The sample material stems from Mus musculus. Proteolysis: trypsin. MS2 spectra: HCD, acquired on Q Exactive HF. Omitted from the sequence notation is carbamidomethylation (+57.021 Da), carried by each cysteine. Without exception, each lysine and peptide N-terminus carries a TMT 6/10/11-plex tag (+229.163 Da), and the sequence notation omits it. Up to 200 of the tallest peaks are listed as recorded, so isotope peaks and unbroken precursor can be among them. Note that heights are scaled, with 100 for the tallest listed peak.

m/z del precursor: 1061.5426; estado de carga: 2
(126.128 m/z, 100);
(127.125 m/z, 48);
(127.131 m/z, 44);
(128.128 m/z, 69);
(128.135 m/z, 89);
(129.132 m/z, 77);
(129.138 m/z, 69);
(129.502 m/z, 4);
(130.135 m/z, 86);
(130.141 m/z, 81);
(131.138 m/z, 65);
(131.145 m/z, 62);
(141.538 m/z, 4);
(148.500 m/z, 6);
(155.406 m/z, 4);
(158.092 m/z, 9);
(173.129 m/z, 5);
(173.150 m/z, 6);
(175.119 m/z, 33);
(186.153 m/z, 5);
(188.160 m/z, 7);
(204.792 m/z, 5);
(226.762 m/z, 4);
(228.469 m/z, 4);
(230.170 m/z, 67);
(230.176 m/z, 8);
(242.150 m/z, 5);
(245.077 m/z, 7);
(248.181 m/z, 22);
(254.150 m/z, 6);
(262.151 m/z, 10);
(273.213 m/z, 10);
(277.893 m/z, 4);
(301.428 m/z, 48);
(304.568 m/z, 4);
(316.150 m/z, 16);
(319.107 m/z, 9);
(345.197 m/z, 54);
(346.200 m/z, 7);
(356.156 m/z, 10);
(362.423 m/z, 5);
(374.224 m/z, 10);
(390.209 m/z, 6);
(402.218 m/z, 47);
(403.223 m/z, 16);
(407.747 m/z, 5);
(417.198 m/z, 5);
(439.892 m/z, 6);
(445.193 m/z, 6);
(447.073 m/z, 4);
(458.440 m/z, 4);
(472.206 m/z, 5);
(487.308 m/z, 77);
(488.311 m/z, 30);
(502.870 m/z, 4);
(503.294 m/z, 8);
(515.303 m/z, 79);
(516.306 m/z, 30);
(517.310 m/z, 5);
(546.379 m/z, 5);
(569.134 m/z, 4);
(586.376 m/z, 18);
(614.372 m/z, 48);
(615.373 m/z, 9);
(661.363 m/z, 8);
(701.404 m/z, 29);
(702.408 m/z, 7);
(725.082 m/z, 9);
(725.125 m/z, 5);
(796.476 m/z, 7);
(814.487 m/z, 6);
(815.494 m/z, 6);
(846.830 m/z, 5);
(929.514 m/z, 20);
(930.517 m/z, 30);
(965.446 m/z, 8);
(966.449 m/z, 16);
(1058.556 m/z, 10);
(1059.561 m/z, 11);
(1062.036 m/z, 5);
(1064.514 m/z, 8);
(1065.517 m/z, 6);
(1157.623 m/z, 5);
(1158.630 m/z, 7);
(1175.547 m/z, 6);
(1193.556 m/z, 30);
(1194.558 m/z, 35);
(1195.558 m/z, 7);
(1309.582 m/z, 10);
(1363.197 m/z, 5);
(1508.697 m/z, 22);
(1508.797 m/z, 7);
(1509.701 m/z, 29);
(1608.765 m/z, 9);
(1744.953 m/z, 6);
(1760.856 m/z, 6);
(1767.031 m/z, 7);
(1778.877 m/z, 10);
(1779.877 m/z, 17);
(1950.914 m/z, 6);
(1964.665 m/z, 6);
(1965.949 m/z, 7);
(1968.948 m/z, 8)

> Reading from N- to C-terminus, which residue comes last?
It is arginine (R).

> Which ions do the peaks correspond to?
175.119,y_1
262.151,y_2
390.209,y_3
503.294,y_4
661.363,y_6
965.446,y_9
1064.514,y_10
1193.556,y_11
1508.697,y_14
345.197,b_1
402.218,b_2
515.303,b_3
614.372,b_4
701.404,b_5
814.487,b_6
929.514,b_7
1058.556,b_8
1157.623,b_9
158.092,y_1-NH3
1175.547,y_11-H2O
1760.856,y_17-NH3
796.476,b_6-H2O
374.224,a_2
487.308,a_3
586.376,a_4
242.150,internal-LQ
245.077,internal-DE
316.150,internal-SLD
319.107,internal-CGT
445.193,internal-SLDE
230.170,whole tag
126.128,tag reporter
127.125,tag reporter
127.131,tag reporter
128.128,tag reporter
128.135,tag reporter
129.132,tag reporter
129.138,tag reporter
130.135,tag reporter
130.141,tag reporter
131.138,tag reporter
131.145,tag reporter
346.200,b_1 13C
403.223,b_2 13C
488.311,a_3 13C
516.306,b_3 13C
517.310,b_3 13C2
615.373,b_4 13C
702.408,b_5 13C
815.494,b_6 13C
1059.561,b_8 13C
1065.517,y_10 13C
1158.630,b_9 13C
1194.558,y_11 13C
1195.558,y_11 13C2
1509.701,y_14 13C

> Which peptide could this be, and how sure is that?
- DGLVSLDEVSGCGTLQSR | 99%

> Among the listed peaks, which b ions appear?
b1, b2, b3, b4, b5, b6, b7, b8 and b9.

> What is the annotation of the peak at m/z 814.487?
Peak m/z 814.487 -> b_6: the first 6 residues (DGLVSL), charge 1+.

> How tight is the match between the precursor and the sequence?
Since the calculated m/z is 1061.5360, the error works out to +6.2 ppm.